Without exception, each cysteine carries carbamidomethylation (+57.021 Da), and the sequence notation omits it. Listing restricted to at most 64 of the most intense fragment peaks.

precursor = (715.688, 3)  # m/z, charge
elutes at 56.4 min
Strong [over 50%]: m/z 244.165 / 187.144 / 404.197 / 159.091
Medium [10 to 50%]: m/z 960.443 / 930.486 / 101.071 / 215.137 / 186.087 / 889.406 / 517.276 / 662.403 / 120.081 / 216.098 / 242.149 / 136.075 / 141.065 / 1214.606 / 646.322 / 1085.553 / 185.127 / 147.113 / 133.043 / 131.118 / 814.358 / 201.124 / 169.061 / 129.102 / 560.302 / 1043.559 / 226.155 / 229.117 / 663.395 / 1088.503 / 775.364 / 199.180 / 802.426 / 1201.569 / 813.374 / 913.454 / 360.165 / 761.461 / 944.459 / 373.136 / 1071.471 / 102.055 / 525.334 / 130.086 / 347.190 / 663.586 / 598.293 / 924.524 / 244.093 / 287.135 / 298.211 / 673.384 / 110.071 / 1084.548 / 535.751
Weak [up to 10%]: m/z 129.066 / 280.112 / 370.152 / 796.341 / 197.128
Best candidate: ANTESQSLILQANEELCPK
Estimated confidence: 0.99
Modified residues: only the fixed ones
Molecular formula: C89H149N25O34S
Theoretical neutral mass: 2144.0419 Da
Share of listed intensity explained: 43%
Source protein: Bifunctional 3'-5' exonuclease/ATP-dependent helicase WRN (WRN, Q14191)
Species: Homo sapiens
Order not shown by the fragments: A1-N2, E4-I9
Interpreted peaks: immonium Q 101.071, immonium E 102.055, y(1)-H2O 129.102, y(1)-NH3 130.086, immonium C(cam) 133.043, y(1) 147.113, b(2)-NH3 169.061, b(2) 186.087, y(2)-H2O 226.155, y(2) 244.165, b(3) 287.135, int. NEE 373.136, y(3) 404.197, y(4) 517.276, y(9)-H2O^2 535.751, y(5) 646.322, y(6) 775.364, b(8)-H2O 813.374, b(8)-NH3 814.358, y(7) 889.406, b(9) 944.459, y(8) 960.443, y(9)-NH3 1071.471, y(9) 1088.503

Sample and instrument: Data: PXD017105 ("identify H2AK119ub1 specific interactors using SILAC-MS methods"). This one is from Homo sapiens. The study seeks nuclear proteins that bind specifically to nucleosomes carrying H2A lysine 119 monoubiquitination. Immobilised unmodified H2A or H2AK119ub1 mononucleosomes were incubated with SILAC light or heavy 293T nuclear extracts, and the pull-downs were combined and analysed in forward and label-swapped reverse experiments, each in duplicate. The sample: strain: HEK293T; material: nuclear extract pull-down; extract: mononucleosome pull-down, in-gel digest; bait: H2AK119ub1 mononucleosome and unmodified H2A mononucleosome mixed. Digestion protease: trypsin. Note that the data were acquired on Q Exactive with HCD fragmentation.